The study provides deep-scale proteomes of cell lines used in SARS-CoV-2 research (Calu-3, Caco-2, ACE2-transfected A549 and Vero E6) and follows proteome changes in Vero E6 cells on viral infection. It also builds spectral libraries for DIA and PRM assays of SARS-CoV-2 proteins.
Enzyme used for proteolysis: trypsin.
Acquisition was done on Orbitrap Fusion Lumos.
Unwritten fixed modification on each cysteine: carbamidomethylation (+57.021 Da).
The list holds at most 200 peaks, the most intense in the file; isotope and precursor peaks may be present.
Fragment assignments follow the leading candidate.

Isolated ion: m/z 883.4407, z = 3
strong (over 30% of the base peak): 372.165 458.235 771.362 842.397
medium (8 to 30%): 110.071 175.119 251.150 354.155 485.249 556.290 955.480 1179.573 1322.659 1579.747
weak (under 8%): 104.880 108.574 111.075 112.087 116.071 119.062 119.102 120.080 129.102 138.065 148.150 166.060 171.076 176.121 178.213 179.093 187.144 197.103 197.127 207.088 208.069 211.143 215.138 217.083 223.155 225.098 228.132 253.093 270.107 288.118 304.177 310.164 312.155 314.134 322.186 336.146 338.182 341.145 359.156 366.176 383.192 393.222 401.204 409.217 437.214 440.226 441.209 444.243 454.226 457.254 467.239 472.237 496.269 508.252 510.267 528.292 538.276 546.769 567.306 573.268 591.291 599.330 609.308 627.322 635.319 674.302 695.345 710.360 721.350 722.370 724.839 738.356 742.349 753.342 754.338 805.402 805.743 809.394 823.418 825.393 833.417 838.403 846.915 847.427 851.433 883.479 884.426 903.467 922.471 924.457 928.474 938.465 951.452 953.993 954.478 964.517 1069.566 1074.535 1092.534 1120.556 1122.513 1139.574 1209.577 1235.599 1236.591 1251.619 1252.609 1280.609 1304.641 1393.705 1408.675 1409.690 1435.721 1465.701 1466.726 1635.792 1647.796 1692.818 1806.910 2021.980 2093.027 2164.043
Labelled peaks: 458.24 (y4), 771.36 (y7), 372.17 (b3), 842.40 (y8), 110.07 (imm(H)), 955.48 (y9), 354.16 (b3-H2O), 175.12 (y1), 485.25 (b4), 1579.75 (y16), 251.15 (int(HL)), 556.29 (b5), 1179.57 (y11), 1092.53 (y10), 2164.04 (y22), 223.16 (int(HL-CO)), 2093.03 (y21), 825.39 (b8-H2O), 457.25 (a4), 1280.61 (y12), 225.10 (int(SH)), 938.47 (b9-H2O), 441.21 (y4-NH3), 627.32 (b6), 742.35 (b7), 338.18 (int(SHL)), 1465.70 (y15), 1692.82 (y17), 2021.98 (y20), 359.16 (int(AADT)), 1069.57 (b10), 1806.91 (b18), 409.22 (int(SHLA)), 846.92 (y17^2), 288.12 (int(ADT)), 322.19 (int(HLA)), 838.40 (b17-H2O^2), 440.23 (y4-H2O), 903.47 (y18^2), 528.29 (a5), 467.24 (b4-H2O), 1408.68 (y14), 314.13 (int(PTD)), 538.28 (b5-H2O), 546.77 (y10^2), 401.20 (int(ADTI)), 754.34 (y7-NH3), 197.10 (int(SH-CO)), 215.14 (int(TI)), 217.08 (int(DT)), 805.40 (y24^3), 599.33 (a6), 1074.54 (y10-H2O), 120.08 (imm(F)), 1409.69 (y14+i), 805.74 (y24^3+i), 573.27 (y5), 609.31 (b6-H2O), 393.22 (int(HLAA)), 270.11 (int(ADT-H2O)), 753.34 (y7-H2O), 724.84 (y15-NH3^2), 111.08 (imm(H)+i), 112.09 (imm(R-NH3)), 674.30 (y6), 228.13 (int(IN)), 176.12 (y1+i), 207.09 (int(SH-H2O)), 187.14 (int(TI-CO)), 197.13 (int(TI-H2O))
Possible identities: {"FSHLAADTIINGGATSHLAPTDPADR": "99%"}
PTMs: none; Elemental formula: C114H178N34O39; Theoretical neutral mass: 2647.2990 Da; Error: +0.5 ppm; Observed mass: 2647.300 Da